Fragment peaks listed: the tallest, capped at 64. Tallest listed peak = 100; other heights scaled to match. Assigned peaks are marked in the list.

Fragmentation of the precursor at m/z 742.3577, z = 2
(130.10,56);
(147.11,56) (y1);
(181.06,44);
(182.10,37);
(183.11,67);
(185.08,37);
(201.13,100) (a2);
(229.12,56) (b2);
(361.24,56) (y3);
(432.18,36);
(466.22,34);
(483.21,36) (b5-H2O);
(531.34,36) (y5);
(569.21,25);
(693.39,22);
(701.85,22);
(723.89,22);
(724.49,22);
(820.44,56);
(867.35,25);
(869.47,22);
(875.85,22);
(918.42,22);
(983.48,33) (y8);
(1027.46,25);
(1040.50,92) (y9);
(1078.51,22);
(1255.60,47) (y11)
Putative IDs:
* EVSQGYEC[+57.0215]GITIK [very high, 99%]
Theoretical neutral mass: 1482.7024 Da | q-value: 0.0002 | Source protein: Translation initiation factor IF-2 (infB, P17889) | Species: Bacillus subtilis | Neutral mass: 1482.701 Da

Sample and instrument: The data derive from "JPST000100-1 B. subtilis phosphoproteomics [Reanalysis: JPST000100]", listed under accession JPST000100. The sample originates from Bacillus subtilis. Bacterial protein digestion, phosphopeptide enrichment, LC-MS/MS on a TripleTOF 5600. Sample details: extract: phosphopeptide enrichment. Digestion of the proteins employed trypsin. Instrument: TripleTOF 5600.